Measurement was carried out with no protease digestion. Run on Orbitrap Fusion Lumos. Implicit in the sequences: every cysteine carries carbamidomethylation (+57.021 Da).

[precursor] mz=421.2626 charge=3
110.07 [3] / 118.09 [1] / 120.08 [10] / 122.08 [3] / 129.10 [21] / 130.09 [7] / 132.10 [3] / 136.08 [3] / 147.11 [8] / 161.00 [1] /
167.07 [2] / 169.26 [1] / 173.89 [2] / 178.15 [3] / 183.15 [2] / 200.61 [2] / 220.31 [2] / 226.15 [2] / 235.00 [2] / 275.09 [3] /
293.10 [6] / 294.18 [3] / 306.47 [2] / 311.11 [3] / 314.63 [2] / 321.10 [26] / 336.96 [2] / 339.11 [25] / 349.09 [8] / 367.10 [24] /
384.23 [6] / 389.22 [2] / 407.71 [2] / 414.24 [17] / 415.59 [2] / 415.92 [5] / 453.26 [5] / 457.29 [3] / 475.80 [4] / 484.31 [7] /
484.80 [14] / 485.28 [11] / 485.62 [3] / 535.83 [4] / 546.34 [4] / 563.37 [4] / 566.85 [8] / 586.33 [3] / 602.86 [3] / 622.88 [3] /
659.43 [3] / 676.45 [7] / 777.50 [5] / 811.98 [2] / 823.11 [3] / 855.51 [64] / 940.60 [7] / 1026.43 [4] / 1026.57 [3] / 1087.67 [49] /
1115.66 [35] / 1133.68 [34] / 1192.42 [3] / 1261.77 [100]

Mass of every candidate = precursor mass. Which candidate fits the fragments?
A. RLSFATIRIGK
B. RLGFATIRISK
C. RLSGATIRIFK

C fits best.

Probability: 99%
Fragment assignments: 1261.77: precursor | 855.51: b8 | 1087.67: a10 | 1115.66: b10 | 129.10: y1-H2O | 414.24: b4 | 484.80: b9++ | 485.28: b5 | 120.08: imm(F) | 147.11: y1 | 130.09: y1-NH3 | 676.45: y5 | 777.50: y6 | 563.37: y4 | 546.34: y4-NH3 | 475.80: b9-H2O++ | 586.33: b6 | 457.29: a5 | 294.18: y2 | 415.59: precursor-NH3+++